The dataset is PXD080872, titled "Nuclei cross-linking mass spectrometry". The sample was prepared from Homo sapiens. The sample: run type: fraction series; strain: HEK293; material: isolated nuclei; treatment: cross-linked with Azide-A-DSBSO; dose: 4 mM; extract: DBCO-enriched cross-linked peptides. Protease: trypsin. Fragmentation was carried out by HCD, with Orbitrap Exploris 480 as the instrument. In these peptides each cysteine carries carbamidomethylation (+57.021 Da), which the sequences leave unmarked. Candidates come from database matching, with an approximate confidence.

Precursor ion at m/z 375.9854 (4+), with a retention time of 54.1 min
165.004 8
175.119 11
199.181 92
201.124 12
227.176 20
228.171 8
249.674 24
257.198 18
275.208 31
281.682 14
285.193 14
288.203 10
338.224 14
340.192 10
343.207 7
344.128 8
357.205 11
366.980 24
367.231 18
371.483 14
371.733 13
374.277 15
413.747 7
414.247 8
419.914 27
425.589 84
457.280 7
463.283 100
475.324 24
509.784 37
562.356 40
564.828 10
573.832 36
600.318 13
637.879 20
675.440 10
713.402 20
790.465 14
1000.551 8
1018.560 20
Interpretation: IIKKPMDLSTVKK (0.99)
Chemical formula: C68H125N17O18S; Monoisotopic mass: 1499.9109 Da; Mass error: +1.0 ppm; Bond coverage: 10 of 12; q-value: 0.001; Taxon: Homo sapiens; Observed mass: 1499.912 Da
Ion assignments:
275.208,y2
374.277,y3
475.324,y4
562.356,y5
281.682,y5++
675.440,y6
338.224,y6++
790.465,y7
1018.560,y9
509.784,y9++
340.192,y9+++
573.832,y10++
637.879,y11++
425.589,y11+++
463.283,y12+++
227.176,b2
413.747,b7++
257.198,y2-H2O
1000.551,y9-H2O
564.828,y10-H2O++
199.181,a2
371.483,precursor-H2O++++
371.733,precursor-NH3++++
201.124,internal LS
228.171,internal VK
344.128,internal PMD